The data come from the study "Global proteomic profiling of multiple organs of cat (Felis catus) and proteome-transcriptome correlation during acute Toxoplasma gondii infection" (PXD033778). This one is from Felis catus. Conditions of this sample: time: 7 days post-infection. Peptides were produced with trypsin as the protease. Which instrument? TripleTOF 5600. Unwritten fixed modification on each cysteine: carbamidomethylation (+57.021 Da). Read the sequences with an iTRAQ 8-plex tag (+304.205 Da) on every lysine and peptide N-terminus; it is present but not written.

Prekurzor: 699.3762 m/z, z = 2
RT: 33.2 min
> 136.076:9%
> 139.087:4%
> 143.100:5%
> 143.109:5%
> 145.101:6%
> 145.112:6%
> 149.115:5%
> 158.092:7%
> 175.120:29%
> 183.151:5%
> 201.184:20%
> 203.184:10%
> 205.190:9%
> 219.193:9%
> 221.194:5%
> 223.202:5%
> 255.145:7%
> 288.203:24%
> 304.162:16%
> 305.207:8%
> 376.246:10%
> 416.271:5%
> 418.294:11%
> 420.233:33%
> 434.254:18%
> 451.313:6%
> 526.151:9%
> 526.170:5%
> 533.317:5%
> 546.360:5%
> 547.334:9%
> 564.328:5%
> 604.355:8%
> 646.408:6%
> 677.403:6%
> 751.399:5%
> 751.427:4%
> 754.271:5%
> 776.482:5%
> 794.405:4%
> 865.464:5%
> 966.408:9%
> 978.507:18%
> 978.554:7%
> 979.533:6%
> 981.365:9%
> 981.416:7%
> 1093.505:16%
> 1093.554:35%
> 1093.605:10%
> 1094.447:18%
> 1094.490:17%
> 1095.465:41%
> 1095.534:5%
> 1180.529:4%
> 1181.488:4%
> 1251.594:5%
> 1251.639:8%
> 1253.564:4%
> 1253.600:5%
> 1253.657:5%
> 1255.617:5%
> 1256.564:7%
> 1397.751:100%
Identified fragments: y1-NH3 158.092, y1 175.120, y2 304.162, b1 420.233, b2 533.317, b3 604.355, b4 751.427, y6 794.405, y8 978.507, precursor 1397.751
Proposed peptide: DLAFTLEER (confidence 0.99)
Modifications: only the fixed ones; Calculated monoisotopic mass: 1396.7505 Da; Precursor mass error: -9.0 ppm; Bonds covered: 6 of 8; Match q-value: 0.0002; Protein: Malic enzyme (ME1, A0ABI7X4M8); Residues: 39-47; Order taken from the database: T5-E7